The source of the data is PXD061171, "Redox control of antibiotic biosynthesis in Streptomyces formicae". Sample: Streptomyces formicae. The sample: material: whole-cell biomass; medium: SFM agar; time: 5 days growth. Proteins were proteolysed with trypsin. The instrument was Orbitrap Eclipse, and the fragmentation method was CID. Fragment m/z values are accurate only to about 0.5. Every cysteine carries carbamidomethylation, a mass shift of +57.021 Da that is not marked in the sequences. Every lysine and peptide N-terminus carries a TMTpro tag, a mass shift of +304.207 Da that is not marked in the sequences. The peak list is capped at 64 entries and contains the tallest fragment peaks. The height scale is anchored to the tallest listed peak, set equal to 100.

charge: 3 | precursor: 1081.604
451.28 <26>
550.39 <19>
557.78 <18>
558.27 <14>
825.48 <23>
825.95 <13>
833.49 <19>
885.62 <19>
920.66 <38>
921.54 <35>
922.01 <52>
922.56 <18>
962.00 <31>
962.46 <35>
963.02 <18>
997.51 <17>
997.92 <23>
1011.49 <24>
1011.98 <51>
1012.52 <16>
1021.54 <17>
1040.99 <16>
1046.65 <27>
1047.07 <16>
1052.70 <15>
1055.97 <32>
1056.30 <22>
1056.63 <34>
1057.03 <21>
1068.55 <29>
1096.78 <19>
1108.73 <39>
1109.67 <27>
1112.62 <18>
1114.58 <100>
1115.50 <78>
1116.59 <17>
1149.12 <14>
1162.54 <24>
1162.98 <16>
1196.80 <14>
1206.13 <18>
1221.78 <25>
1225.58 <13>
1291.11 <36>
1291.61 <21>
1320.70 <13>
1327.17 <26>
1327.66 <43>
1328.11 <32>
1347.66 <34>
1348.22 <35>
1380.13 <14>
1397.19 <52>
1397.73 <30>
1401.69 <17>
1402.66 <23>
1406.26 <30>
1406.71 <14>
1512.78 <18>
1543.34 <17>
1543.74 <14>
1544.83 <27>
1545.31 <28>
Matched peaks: 451.28 [y1 +K]; 550.39 [y2 +V]; 833.49 [y5 +GLL]; 920.66 [y6 +S]; 1108.73 [y8 +GM]; 1221.78 [y9 +I]; 1320.70 [y10 +V]; 1406.26 [y25++]; 997.51 [b7]; 1112.62 [b8 +D]; 1512.78 [b12]; 825.48 [b13++ +H]; 962.46 [b16++ +SAD]; 1011.98 [b17++ +V]; 1068.55 [b18++ +I]; 1096.78 [b19++ +G]; 1162.54 [b20++ +M]; 1291.11 [b23++ +SGL]; 1347.66 [b24++ +L]; 1397.19 [b25++ +V]; 1196.80 [b21-H2O++]; 1109.67 [y8 isotope]
ID: QPVAAILDAAEEHSADVIGMSGLLVK
Certainty: firm
Next best: n/a
PTMs: only the fixed ones
Share of listed intensity explained: 36%
Cleavages seen: 14 of 25
Protein's organism: Streptomyces formicae